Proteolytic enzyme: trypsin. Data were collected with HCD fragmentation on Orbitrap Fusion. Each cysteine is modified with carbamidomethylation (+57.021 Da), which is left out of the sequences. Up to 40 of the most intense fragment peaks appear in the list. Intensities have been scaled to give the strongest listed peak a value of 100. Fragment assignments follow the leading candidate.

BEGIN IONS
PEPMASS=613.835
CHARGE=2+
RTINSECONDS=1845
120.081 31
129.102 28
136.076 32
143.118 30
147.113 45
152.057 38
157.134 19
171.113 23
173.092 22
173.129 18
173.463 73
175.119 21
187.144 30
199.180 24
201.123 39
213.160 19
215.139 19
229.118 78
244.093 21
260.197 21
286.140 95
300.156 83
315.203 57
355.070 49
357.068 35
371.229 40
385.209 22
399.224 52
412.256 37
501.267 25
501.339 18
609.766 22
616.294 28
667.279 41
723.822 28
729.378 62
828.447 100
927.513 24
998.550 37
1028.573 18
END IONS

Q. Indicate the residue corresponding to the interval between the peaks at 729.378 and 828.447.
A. They sit 99.069 apart, and that matches valine (V) (residue mass 99.068).

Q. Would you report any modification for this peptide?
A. Nope.

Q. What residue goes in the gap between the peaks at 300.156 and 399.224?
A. The spacing of 99.068 matches valine (V), whose residue mass is 99.068.

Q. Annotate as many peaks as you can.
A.
y1-H2O	129.102
int(AV-CO)	143.118
y1	147.113
int(AV)	171.113
a2	201.123
int(VI)	213.160
b2	229.118
int(DAV)	286.140
b3	300.156
y3	315.203
a4	371.229
int(DAVV)	385.209
b4	399.224
y5	501.267
y6	616.294
y7	729.378
y8	828.447
y9	927.513
y10	998.550

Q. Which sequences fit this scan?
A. IDAVVIDGEPAK
Estimated confidence: almost certain, 99%